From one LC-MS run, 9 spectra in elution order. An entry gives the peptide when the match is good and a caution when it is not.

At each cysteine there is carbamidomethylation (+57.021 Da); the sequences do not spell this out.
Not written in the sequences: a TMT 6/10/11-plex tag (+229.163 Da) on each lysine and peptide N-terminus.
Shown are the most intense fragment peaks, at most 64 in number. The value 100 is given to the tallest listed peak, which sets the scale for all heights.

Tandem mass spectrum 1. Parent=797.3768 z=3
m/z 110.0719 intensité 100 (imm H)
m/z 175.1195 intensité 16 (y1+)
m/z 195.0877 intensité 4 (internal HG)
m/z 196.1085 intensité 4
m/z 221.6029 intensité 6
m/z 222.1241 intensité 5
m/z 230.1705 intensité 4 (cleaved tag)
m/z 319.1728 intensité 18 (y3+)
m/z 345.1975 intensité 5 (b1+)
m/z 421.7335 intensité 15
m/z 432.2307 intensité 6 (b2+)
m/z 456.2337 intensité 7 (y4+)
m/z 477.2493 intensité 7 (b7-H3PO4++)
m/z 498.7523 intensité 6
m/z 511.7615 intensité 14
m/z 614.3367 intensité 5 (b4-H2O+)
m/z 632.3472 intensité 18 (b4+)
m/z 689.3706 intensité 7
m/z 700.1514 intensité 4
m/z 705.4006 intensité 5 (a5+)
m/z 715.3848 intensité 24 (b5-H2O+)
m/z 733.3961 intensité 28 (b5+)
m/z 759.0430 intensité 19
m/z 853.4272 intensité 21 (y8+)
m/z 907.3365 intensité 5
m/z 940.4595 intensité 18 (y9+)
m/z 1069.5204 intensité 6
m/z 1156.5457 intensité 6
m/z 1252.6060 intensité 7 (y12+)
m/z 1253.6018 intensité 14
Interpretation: DSLSTHT(ph)SPSQSPNSVHGSR
Posterior probability: 45%
Not ruled out: DSLSTHTS(ph)PSQSPNSVHGSR (40%); DSLST(ph)HTSPSQSPNSVHGSR (10%)
Protein's organism: Mus musculus

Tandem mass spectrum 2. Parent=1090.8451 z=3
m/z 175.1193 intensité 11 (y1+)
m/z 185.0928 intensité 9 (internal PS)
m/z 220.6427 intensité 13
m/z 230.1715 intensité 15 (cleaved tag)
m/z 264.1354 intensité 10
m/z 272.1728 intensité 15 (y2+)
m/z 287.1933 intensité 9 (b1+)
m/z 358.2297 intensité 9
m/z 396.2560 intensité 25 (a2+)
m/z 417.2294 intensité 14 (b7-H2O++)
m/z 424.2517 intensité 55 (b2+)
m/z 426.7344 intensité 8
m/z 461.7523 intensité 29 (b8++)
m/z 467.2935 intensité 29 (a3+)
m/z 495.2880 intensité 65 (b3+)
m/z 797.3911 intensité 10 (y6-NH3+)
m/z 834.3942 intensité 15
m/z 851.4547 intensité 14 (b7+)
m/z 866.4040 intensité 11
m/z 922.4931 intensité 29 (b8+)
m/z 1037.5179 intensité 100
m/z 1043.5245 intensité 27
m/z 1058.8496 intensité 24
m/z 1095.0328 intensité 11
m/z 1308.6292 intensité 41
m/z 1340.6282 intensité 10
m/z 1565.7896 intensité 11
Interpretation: GHAPSTAAPAPS(ph)PAPM(ox)SSSVQSDEERQPR
Posterior probability: 40%
Not ruled out: GHAPSTAAPAPSPAPM(ox)SSS(ph)VQSDEERQPR (15%); GHAPSTAAPAPSPAPM(ox)S(ph)SSVQSDEERQPR (15%); GHAPSTAAPAPSPAPM(ox)SS(ph)SVQSDEERQPR (15%); none of these (15%)

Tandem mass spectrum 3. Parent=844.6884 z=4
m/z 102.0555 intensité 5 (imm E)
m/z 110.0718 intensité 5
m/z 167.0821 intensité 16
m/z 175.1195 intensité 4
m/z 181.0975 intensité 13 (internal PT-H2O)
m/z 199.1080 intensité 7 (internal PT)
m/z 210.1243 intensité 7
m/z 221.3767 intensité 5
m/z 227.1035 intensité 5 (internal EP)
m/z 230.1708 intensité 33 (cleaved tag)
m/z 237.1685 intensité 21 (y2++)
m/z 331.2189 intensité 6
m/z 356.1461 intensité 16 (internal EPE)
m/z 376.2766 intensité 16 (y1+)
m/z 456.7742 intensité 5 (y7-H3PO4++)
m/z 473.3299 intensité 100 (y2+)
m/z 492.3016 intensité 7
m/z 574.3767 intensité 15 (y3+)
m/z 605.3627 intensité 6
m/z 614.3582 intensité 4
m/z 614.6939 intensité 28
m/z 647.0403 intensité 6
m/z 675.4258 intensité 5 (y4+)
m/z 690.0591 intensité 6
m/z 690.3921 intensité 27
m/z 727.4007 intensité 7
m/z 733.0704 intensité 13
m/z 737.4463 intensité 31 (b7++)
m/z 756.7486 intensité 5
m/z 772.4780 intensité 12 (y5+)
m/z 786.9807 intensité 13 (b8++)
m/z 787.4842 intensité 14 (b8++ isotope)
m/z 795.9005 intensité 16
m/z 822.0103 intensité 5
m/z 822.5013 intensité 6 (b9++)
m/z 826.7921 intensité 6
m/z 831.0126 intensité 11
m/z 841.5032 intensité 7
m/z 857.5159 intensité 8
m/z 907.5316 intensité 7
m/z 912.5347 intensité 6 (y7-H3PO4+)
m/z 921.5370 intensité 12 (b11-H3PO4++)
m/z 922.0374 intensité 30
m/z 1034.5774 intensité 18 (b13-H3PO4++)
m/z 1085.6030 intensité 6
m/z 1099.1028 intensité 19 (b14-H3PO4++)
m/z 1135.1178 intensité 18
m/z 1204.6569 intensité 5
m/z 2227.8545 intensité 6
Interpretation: KSSPKEEVAS(ph)EPEEAAS(ph)PTTPK
Posterior probability: 99%
Calculated mass: 3374.7071 Da; Mass error: +5.2 ppm; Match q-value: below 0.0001; Protein's organism: Mus musculus

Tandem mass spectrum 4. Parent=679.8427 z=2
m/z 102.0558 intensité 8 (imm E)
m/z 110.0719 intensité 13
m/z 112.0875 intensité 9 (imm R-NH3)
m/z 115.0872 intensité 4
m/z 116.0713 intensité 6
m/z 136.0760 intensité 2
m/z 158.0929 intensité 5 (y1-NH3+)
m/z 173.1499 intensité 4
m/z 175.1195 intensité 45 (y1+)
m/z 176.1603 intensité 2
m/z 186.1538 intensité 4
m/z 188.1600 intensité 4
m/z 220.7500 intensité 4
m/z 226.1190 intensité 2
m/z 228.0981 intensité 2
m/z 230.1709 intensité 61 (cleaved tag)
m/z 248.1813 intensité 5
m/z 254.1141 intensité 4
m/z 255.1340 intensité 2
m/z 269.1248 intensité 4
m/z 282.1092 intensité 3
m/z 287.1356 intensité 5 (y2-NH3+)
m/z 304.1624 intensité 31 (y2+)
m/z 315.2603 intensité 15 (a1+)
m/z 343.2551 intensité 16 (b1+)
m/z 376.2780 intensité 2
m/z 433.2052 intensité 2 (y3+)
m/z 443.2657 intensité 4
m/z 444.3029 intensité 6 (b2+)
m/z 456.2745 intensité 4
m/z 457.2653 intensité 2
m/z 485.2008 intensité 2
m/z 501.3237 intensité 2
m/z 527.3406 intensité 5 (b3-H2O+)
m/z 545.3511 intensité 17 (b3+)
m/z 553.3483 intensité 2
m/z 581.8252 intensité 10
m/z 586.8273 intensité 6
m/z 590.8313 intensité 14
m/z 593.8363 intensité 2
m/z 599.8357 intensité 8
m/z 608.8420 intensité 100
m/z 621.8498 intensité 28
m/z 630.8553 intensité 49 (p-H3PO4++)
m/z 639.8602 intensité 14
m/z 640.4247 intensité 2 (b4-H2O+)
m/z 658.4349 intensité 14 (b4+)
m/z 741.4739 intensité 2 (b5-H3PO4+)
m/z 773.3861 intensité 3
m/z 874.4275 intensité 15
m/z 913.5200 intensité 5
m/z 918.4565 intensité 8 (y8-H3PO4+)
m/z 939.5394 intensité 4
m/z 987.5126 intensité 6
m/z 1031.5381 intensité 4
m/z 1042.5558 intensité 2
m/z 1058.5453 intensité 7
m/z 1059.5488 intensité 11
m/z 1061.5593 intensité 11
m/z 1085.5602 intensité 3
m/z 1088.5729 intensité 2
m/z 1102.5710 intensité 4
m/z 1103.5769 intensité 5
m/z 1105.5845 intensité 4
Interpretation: ITTLT(ph)SEER
Posterior probability: 55%
Not ruled out: ITTLTS(ph)EER (45%)
Protein's organism: Mus musculus

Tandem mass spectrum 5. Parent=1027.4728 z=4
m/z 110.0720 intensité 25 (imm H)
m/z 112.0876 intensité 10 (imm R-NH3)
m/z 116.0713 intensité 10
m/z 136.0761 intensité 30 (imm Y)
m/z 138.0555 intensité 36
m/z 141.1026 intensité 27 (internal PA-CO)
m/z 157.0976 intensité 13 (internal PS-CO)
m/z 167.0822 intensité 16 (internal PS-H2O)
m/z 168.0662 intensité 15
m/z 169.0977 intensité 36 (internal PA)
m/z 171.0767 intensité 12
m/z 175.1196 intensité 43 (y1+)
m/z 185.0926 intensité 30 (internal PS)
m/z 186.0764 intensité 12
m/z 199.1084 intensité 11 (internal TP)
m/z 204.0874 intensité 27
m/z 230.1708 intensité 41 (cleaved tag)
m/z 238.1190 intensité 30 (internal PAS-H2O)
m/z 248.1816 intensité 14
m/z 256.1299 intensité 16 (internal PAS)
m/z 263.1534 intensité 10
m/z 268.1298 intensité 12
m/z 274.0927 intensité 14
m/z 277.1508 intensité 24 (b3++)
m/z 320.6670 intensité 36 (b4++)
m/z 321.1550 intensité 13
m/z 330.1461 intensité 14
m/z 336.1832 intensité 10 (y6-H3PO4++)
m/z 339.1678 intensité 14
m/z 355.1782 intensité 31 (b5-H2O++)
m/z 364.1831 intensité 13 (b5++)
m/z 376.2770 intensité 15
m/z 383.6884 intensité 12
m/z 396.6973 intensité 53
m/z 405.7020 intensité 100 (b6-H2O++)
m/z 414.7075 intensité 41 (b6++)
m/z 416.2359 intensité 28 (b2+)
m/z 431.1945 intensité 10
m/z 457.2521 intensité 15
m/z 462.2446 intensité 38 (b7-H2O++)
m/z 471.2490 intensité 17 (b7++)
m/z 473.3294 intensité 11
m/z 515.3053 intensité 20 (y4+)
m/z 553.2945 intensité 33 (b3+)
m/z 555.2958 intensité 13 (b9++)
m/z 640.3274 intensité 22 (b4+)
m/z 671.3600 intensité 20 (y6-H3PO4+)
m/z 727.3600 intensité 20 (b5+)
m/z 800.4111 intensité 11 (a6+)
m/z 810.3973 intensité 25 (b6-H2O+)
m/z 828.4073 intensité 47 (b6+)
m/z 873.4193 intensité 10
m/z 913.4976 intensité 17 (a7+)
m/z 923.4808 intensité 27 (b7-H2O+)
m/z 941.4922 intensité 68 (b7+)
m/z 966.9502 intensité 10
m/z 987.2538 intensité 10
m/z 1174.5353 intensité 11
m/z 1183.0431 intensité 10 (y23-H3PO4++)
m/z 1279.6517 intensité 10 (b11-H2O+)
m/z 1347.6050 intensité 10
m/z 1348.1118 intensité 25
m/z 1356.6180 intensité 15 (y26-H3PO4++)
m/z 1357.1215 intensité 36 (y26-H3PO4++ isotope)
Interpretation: GEHSSTLPASTPSYTSGTSPTSLSSLEEDSDSS(ph)PSRR
Posterior probability: 55%
Not ruled out: GEHSSTLPASTPSYTSGTSPTSLSSLEEDSDS(ph)SPSRR (25%); none of these (20%)
Protein's organism: Mus musculus

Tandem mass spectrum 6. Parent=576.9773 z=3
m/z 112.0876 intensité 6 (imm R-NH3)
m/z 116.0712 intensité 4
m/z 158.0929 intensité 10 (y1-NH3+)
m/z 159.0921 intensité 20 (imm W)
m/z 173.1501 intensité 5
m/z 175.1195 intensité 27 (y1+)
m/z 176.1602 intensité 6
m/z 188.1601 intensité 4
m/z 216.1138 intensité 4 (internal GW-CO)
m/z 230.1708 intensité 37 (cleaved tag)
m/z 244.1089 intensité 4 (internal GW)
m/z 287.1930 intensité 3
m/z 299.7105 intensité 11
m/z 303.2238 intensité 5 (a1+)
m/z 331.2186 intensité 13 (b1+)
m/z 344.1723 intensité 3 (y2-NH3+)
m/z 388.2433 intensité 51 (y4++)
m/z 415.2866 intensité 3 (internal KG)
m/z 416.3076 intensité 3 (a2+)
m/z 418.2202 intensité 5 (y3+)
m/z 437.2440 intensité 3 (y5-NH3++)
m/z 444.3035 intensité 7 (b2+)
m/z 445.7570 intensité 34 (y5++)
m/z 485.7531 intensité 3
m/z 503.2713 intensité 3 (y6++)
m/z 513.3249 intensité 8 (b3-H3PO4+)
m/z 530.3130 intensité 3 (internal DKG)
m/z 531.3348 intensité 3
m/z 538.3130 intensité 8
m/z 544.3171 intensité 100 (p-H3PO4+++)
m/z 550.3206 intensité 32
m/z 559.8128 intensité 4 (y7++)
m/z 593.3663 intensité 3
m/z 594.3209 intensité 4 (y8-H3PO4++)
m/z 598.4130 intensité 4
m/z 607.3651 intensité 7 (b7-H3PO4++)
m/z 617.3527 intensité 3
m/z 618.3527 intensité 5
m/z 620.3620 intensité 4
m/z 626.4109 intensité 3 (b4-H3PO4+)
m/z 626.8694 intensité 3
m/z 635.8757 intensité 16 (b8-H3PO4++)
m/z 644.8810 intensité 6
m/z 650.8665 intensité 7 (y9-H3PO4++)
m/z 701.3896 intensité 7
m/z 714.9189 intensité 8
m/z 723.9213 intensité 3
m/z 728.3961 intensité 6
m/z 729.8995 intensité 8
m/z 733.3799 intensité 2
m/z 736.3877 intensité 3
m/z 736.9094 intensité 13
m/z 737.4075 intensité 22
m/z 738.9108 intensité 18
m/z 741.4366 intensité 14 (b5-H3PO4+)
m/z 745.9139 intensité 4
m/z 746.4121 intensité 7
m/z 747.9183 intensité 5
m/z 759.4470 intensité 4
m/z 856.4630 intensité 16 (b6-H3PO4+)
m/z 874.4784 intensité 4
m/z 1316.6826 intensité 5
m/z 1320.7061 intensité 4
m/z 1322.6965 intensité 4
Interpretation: TLS(ph)LDDKGWR
Posterior probability: 99%
Calculated mass: 1727.9013 Da; Mass error: +5.0 ppm; Protein's organism: Mus musculus

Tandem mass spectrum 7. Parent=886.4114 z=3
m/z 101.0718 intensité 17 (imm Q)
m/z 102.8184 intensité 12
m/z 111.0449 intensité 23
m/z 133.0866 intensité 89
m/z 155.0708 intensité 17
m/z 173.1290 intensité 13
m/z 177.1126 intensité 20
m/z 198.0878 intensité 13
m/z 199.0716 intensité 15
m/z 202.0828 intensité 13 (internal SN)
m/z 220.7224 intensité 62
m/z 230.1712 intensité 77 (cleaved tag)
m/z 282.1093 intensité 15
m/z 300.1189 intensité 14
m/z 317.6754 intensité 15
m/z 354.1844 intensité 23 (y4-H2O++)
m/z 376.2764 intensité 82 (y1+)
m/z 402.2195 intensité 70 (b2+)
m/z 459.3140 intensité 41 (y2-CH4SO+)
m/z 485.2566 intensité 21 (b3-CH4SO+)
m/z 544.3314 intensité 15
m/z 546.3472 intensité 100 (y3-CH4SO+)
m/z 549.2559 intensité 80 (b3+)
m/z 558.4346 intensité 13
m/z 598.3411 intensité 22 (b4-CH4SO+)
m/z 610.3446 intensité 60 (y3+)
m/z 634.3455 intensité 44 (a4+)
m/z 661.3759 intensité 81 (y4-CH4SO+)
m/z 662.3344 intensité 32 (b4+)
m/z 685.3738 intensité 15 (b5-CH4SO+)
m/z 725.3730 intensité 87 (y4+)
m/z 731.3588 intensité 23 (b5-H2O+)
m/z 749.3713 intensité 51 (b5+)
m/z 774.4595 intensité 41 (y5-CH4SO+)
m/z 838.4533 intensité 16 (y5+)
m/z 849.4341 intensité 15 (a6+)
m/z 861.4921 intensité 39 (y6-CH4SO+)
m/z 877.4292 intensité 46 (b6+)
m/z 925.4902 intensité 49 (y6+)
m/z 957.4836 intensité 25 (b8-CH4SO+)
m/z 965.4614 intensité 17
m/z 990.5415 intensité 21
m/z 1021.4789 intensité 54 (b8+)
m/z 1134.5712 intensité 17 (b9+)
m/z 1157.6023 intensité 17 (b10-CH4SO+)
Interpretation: GDM(ox)ISQSGLSNS(ph)TESLDSM(ox)K
Posterior probability: 40%
Not ruled out: GDM(ox)ISQSGLS(ph)NSTESLDSM(ox)K (30%); GDM(ox)ISQSGLSNST(ph)ESLDSM(ox)K (25%)
Protein's organism: Mus musculus

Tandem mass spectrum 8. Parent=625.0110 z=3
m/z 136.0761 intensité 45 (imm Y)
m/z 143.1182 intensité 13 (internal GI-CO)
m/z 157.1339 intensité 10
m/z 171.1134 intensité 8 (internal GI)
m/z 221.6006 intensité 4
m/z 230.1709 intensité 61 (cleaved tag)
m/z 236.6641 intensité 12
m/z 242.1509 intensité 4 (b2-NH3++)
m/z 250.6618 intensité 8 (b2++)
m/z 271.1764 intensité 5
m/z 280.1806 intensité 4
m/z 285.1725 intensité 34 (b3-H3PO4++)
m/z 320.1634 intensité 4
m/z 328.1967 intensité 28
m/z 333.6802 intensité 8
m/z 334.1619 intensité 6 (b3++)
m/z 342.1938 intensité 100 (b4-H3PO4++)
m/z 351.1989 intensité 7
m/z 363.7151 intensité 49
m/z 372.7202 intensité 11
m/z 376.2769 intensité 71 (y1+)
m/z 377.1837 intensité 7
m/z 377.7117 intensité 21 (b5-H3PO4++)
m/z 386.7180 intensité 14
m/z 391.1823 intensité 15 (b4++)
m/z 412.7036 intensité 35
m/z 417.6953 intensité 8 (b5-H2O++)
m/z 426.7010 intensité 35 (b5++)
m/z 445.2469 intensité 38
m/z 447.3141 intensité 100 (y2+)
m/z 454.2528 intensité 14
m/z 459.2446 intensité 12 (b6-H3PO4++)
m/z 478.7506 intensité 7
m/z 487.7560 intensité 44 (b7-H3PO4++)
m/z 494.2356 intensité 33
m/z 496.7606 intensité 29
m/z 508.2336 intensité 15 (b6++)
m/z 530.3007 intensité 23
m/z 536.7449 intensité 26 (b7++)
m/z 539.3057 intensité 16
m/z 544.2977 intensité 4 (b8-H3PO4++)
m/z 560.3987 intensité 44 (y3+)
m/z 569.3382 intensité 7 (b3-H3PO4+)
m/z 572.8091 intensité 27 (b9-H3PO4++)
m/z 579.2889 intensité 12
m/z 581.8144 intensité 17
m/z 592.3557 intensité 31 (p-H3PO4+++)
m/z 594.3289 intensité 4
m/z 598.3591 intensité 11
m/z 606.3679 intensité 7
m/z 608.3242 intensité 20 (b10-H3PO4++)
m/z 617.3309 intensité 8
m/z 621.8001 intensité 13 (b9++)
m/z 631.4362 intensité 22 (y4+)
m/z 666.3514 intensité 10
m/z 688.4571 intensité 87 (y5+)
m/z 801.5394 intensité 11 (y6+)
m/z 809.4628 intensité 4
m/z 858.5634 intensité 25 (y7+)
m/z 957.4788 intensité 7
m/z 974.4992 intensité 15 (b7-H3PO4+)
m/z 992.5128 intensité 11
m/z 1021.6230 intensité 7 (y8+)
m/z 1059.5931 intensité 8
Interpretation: RNS(ph)NAYGIGALAK
Posterior probability: 99%
Calculated mass: 1872.0024 Da; Mass error: +4.7 ppm; Protein's organism: Mus musculus

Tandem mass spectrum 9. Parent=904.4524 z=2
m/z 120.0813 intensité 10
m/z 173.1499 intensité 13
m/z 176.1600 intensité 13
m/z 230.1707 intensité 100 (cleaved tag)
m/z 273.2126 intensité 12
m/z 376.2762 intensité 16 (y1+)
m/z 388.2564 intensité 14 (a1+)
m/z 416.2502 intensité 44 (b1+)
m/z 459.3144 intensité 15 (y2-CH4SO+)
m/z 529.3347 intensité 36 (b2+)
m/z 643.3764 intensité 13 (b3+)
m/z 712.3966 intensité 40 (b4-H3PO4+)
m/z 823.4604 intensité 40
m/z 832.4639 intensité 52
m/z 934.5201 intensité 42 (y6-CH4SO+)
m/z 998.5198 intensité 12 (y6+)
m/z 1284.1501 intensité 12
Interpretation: WLNS(ph)PNTYM(ox)K
Posterior probability: 98%
Calculated mass: 1806.8782 Da; Mass error: +6.7 ppm; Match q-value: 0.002; Protein's organism: Mus musculus

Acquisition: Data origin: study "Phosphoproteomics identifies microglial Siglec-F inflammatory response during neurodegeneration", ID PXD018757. The sample analysed here came from Mus musculus. The sample: method: TMT labelled, phosphopeptide enrichment, LC-MS/MS. Enzymatic digestion was performed using trypsin. Fragmentation used: HCD.